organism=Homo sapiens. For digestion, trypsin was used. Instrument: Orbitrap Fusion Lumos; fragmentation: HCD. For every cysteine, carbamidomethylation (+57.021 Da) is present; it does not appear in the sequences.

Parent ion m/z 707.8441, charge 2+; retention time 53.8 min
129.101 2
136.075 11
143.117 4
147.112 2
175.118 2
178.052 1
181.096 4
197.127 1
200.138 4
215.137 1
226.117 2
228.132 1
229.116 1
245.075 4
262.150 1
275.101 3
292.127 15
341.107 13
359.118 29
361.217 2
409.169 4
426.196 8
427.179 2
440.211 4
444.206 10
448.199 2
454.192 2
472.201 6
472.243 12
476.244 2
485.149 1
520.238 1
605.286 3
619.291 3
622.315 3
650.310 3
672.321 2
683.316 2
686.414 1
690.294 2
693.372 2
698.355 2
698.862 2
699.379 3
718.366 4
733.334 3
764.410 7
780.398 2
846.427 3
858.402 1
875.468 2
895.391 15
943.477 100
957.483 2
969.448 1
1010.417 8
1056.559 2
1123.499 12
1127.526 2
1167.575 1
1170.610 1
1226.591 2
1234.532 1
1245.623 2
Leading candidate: EDNIPQLEDVSR (confident, 99%)
Elemental formula: C58H95N17O24; Mass error: +0.0 ppm; Intensity explained: 58%; Bonds covered: 10 of 11; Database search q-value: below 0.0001; Protein match: Tyrosine 3-monooxygenase (TH, P07101); Protein's organism: Homo sapiens; Neutral mass: 1413.674 Da; Order taken from the database: E1-D2
Assigned peaks:
175.118 y1
200.138 int. NI-CO
226.117 int. PQ
228.132 int. NI
245.075 b2
262.150 y2
341.107 b3-H2O
359.118 b3
361.217 y3
440.211 int. DNIP
444.206 a4
454.192 b4-H2O
472.201 b4
472.243 y8(2+)
476.244 y4
605.286 y5
718.366 y6
846.427 y7
943.477 y8
1056.559 y9
1170.610 y10
Likely interfering peptide: YQIDPDACFSAK (2+, m/z 707.82): y1 147.112, b2 292.127, b4 520.238, y6 683.316, y8 895.391, y9 1010.417, y10 1123.499